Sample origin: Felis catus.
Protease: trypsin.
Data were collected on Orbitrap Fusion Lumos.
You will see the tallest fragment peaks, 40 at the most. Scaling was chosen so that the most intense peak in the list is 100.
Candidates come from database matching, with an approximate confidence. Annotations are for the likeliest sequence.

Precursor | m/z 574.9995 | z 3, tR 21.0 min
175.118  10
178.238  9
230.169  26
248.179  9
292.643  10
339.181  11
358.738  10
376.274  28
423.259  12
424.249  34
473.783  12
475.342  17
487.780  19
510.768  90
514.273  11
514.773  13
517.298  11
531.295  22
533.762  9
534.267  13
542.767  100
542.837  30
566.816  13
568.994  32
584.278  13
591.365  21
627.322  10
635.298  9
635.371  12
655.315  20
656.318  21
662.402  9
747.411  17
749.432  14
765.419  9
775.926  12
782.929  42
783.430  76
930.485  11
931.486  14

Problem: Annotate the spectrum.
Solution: 376.274 [y1 +K[TMT6plex]], 591.365 [y4 +GGT], 662.402 [y5 +A], 749.432 [y6 +S], 358.738 [b2²⁺ +[TMT6plex]-K[TMT6plex]E], 423.259 [b3²⁺ +E], 487.780 [b4²⁺ +E], 531.295 [b5²⁺ +S], 566.816 [b6²⁺ +A], 568.994 [prec-H2O³⁺], 230.169 [cleaved tag]

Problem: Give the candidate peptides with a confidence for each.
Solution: {"[TMT6plex]-K[TMT6plex]EEESAGGTK[TMT6plex]": "near certain, 99%"}

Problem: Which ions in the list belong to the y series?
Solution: y1, y4, y5 and y6.

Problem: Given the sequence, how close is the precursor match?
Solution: With a calculated m/z of 574.9995, the error comes to -0.1 ppm.

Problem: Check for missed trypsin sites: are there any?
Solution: Yes, 1: after K1.